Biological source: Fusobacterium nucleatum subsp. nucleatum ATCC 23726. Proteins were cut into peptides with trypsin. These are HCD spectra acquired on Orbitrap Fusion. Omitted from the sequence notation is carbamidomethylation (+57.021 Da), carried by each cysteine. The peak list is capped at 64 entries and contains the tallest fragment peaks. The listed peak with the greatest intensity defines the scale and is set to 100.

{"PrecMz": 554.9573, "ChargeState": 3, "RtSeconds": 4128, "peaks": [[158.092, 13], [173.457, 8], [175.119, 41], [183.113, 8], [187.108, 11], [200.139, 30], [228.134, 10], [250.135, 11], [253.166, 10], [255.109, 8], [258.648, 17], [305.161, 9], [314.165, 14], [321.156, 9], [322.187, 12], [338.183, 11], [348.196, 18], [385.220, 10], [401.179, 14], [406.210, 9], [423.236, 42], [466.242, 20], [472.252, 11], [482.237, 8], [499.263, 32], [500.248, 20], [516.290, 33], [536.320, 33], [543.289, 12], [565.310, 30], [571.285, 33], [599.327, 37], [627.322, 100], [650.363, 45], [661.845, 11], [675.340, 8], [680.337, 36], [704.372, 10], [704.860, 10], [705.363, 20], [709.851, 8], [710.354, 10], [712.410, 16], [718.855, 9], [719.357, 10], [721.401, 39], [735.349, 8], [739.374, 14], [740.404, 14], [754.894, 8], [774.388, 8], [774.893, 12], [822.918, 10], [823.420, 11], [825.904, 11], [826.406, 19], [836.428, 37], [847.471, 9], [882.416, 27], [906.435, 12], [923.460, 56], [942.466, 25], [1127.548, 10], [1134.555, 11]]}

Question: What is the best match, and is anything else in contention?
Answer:
- IRDNQLSDANITFR: 0.99

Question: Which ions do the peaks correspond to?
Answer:
158.092	y1-NH3+
175.119	y1+
200.139	internal-NI-CO
228.134	internal-NI
250.135	b4++
253.166	b2-NH3+
305.161	y2-NH3+
314.165	b5++
322.187	y2+
385.220	b3+
406.210	y3-NH3+
423.236	y3+
482.237	b4-NH3+
499.263	b4+
536.320	y4+
599.327	a5+
627.322	b5+
650.363	y5+
704.372	y6-NH3+
712.410	a6+
721.401	y6+
740.404	b6+
836.428	y7+
906.435	y8-NH3+
923.460	y8+
942.466	b8+
1127.548	b10+
Looks chimeric with: DREVAPAWRPNGSVDVQYR, charge 4, m/z 554.53; its peaks: y2+ 338.183, b3+ 401.179, y3+ 466.242, b4+ 500.248, y4+ 565.310, b5+ 571.285, y5+ 680.337, b7+ 739.374, y10+ 1134.555